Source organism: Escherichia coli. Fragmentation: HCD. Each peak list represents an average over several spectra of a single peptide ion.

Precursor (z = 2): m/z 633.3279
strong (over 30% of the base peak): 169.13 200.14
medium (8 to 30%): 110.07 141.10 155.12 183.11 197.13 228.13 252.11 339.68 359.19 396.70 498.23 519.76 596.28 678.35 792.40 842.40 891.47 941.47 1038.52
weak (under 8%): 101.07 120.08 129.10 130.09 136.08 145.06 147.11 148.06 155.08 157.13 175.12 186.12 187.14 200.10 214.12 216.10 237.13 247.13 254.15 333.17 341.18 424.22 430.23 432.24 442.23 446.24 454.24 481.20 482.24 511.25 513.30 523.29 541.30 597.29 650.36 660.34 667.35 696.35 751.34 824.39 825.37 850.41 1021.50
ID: NIPVGSTVHNVE
Confidence: 99%
Close rivals: none
PTMs: none | Calculated monoisotopic mass: 1264.6412 Da | Cleavages seen: 6 of 11 | Taxon: Escherichia coli | Order taken from the database: N1-I2, G5-V8, H9-N10
Peak annotations:
110.07,imm(H)
145.06,int GS
148.06,y1
169.13,int PV-CO
186.12,int NV-CO
197.13,int PV
200.14,a2
214.12,int NV
228.13,b2
237.13,int VH
247.13,y2
252.11,int HN
254.15,int PVG
341.18,int PVGS
442.23,int PVGST
481.20,y4-NH3
498.23,y4
511.25,y10-NH3++
519.76,y10++
541.30,int PVGSTV
824.39,y8-H2O
825.37,y8-NH3
842.40,y8
941.47,y9
1021.50,y10-NH3
1038.52,y10